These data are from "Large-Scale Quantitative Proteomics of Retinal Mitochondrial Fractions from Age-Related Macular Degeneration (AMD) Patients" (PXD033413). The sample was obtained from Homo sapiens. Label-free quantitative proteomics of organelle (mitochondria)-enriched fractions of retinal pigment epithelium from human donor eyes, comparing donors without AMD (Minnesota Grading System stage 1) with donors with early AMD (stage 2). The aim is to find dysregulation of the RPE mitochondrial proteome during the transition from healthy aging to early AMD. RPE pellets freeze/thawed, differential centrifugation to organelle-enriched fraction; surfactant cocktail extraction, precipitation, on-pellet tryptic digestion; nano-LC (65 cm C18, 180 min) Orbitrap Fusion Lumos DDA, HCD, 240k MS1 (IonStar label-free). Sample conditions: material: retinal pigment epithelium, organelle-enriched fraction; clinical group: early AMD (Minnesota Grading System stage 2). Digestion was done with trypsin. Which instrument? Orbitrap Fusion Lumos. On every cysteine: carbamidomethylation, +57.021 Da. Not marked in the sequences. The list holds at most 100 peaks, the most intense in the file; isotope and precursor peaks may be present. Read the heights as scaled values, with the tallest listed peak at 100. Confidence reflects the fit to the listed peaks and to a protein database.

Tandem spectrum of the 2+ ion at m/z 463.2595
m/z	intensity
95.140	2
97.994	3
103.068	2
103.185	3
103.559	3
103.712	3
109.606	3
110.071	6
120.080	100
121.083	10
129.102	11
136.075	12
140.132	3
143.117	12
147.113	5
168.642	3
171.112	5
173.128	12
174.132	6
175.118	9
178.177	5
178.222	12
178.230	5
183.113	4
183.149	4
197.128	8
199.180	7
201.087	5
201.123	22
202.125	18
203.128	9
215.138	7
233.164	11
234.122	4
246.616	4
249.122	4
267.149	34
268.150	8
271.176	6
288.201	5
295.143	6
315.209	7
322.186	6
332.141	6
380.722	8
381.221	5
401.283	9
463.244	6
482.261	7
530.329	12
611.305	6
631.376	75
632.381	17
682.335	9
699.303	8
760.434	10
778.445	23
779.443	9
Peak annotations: 175.118 y1 +R; 288.201 y2 +L; 401.283 y3 +I; 530.329 y4 +E; 631.376 y5 +T; 778.445 y6 +F; 295.143 b2 +FF; 271.176 y2-NH3; 760.434 y6-H2O; 380.722 y6-H2O^2; 267.149 a2; 249.122 int. FT; 120.080 imm F; 121.083 imm F 13C; 268.150 a2 13C; 381.221 y6-H2O^2 13C; 632.381 y5 13C; 779.443 y6 13C
Interpretation: FFTEILR, 99%
Modified residues: none | Molecular formula: C45H68N10O11 | Error: -2.7 ppm | Share of listed intensity explained: 56% | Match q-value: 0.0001 | Protein: Trafficking protein particle complex subunit 12 (TRAPPC12, Q8WVT3) | Location: 642-648 | Measured neutral mass: 924.504 Da | Stretches of unproven order: none